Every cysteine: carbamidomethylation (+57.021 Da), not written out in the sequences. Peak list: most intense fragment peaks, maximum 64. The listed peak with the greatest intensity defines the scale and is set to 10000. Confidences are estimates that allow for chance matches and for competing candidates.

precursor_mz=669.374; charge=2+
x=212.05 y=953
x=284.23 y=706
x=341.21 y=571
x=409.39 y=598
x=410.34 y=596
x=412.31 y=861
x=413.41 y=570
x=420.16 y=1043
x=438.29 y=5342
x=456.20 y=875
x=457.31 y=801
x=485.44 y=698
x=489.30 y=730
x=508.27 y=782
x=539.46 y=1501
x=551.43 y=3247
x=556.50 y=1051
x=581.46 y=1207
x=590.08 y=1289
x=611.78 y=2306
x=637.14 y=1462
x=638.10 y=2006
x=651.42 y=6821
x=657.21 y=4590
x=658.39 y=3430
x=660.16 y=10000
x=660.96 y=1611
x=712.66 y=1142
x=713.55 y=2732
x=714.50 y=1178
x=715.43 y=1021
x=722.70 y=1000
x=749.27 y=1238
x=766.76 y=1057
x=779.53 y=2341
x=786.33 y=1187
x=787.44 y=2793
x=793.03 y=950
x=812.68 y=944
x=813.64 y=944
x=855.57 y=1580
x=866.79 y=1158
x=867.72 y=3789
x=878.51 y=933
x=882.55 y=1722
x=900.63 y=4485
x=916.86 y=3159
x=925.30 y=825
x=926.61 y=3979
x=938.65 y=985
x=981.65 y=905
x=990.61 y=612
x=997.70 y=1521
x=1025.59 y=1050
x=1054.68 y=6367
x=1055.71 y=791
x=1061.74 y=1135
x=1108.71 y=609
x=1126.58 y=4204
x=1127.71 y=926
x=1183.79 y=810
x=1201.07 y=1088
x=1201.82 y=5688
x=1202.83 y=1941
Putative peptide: K(+8.01)FGAFVELPEGK(+8.01) [99%]
PTMs: a heavy SILAC label on K1 and a heavy SILAC label on K12
Formula: C51[13C]12H96N10[15N]4O17
Backbone bonds with an ion: 8 of 11
Source protein: Polyribonucleotide nucleotidyltransferase (NWMN_0470, A0A0H3K746)
Residues: 18-29
Protein's organism: Staphylococcus aureus
Neutral mass: 1336.733 Da
Matched peaks:
284.23  b2
412.31  b4
438.29  y4
551.43  y5
660.16  p-H2O++
779.53  y7
787.44  b7
882.55  b8-H2O
900.63  b8
926.61  y8
997.70  b9 or y9
1054.68  y10
1055.71  y10 iso1
1108.71  b10-H2O
1126.58  b10
1127.71  b10 iso1
1183.79  b11
1201.82  y11
1202.83  y11 iso1

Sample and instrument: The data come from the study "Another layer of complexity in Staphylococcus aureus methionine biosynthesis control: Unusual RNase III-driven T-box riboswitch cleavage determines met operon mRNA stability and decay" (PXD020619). The sample was obtained from Staphylococcus aureus subsp. aureus str. Newman. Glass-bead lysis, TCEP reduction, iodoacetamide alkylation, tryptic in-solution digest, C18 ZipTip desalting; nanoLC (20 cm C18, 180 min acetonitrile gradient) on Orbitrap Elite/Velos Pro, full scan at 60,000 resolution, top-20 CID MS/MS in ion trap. Experimental condition: strain: Newman; material: cells; medium: chemically defined medium without methionine; treatment: methionine addition after methionine deprivation; dose: 10 mM methionine. For digestion, trypsin was used. Fragments were measured at unit resolution, so match them within 0.5 m/z.